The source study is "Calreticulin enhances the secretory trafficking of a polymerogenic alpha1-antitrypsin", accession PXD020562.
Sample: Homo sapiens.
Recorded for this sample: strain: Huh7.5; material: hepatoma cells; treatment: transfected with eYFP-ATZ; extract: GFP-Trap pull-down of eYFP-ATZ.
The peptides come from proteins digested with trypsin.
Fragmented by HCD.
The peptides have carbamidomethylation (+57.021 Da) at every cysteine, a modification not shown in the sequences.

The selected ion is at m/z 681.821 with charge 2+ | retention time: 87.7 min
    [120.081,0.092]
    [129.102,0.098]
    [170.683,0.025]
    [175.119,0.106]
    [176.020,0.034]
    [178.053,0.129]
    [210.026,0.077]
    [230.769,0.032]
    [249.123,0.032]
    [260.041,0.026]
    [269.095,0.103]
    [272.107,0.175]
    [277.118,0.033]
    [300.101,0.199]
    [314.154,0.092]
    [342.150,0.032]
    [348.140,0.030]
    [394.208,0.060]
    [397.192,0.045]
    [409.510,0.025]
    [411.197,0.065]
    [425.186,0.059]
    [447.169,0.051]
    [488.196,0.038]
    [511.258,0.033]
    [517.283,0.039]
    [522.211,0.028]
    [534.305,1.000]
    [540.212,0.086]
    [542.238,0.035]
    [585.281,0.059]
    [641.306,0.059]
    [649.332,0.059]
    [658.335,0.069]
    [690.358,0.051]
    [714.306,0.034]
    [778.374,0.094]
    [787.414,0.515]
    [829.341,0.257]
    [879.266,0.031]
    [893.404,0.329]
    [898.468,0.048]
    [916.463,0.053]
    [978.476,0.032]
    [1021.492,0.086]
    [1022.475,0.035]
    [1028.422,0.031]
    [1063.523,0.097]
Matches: not identified
Neutral mass: 1361.627 Da